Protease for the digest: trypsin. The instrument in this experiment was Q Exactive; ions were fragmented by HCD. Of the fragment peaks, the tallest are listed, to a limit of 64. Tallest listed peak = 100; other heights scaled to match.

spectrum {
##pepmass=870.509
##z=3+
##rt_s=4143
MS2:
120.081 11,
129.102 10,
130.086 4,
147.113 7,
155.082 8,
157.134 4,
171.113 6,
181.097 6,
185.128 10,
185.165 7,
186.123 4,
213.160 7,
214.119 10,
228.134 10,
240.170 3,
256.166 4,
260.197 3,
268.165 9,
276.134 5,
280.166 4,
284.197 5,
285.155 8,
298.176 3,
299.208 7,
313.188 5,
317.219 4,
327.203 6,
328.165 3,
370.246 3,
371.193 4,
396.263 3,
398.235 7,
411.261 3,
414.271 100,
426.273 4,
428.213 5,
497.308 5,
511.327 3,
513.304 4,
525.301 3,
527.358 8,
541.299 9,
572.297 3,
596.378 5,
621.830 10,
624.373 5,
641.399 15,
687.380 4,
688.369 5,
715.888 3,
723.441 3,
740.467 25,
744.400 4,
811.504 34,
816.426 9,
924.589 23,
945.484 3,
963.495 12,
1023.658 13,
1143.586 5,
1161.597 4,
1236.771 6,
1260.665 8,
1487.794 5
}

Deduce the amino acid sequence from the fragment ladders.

Neutral precursor mass: 2608.505 Da, from m/z 870.509 at charge 3+.

Start at 19.018 (water plus a proton) and follow the y series from the C-terminus:
y1 147.113: +128.095 = K
y2 260.197: +113.084 = L/I
y3 317.219: +57.022 = G
y4 414.271: +97.052 = P
y5 527.358: +113.087 = L/I
y6 641.399: +114.041 = N
y7 740.467: +99.068 = V
y8 811.504: +71.037 = A
y9 924.589: +113.085 = L/I
y10 1023.658: +99.069 = V
y? 1236.771: +213.113 = a gap that could be G + R, or N + V
From the final y ion to the full peptide (MH+): 1372.74 = an open gap

b ladder, starting at 1.007 for a proton, read from the N-terminus:
b2 185.128: +184.121 = a gap that could be A + L/I
b3 256.166: +71.038 = A
b4 371.193: +115.027 = D
b5 428.213: +57.020 = G
b6 541.299: +113.086 = L/I
b7 688.369: +147.070 = F
b8 816.426: +128.057 = Q
b9 963.495: +147.069 = F
b11 1161.597: +198.102 = a gap that could be P + T
b12 1260.665: +99.068 = V
b? 1487.794: +227.129 = a gap that could be A + R, or L/I + N, or Q + V

The complement of y 1236.771 lies 113.08 from b 1260.665: L/I
The complement of y 1236.771 lies 114.05 from b 1487.794: a gap consistent with N, or G + G
The complement of y 1023.658 lies 99.07 from b 1487.794: V

Reading, N- to C-terminus: [gap 184.121]ADGLFQF[gap 198.102]VL[gap 114.05]VVLAVNLPGLK (unresolved stretches are given as masses). Each L may be isoleucine.

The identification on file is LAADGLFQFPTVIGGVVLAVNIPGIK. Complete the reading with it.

The gap of 184.121 is LA, calculated 184.121.
The gap of 198.102 is PT, calculated 198.100.
The gap of 114.05 is GG, calculated 114.043.
Total: 2608.499 Da calculated, 2608.505 Da from the precursor.

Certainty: firm, 99%
Peaks accounted for:
m/z 147.113: y1
m/z 260.197: y2
m/z 317.219: y3
m/z 414.271: y4
m/z 527.358: y5
m/z 641.399: y6
m/z 740.467: y7
m/z 811.504: y8
m/z 924.589: y9
m/z 1023.658: y10
m/z 1236.771: y13
m/z 185.128: b2
m/z 256.166: b3
m/z 371.193: b4
m/z 428.213: b5
m/z 541.299: b6
m/z 688.369: b7
m/z 816.426: b8
m/z 963.495: b9
m/z 1161.597: b11
m/z 1260.665: b12
m/z 1487.794: b15
m/z 129.102: y1-H2O
m/z 130.086: y1-NH3
m/z 299.208: y3-H2O
m/z 396.263: y4-H2O
m/z 624.373: y6-NH3
m/z 723.441: y7-NH3
m/z 945.484: b9-H2O
m/z 1143.586: b11-H2O
m/z 157.134: a2
m/z 513.304: a6
m/z 155.082: internal-PG
m/z 171.113: internal-GL
m/z 185.165: internal-VI-CO
m/z 186.123: internal-VN-CO
m/z 213.160: internal-VI
m/z 214.119: internal-VN
m/z 228.134: internal-NI
m/z 268.165: internal-IPG
m/z 276.134: internal-FQ
m/z 280.166: internal-PTV-H2O
m/z 284.197: internal-VLA
m/z 285.155: internal-AVN
m/z 298.176: internal-PTV
m/z 313.188: internal-GGVV
m/z 327.203: internal-VNI
m/z 411.261: internal-PTVI
m/z 525.301: internal-PTVIGG
m/z 120.081: imm. F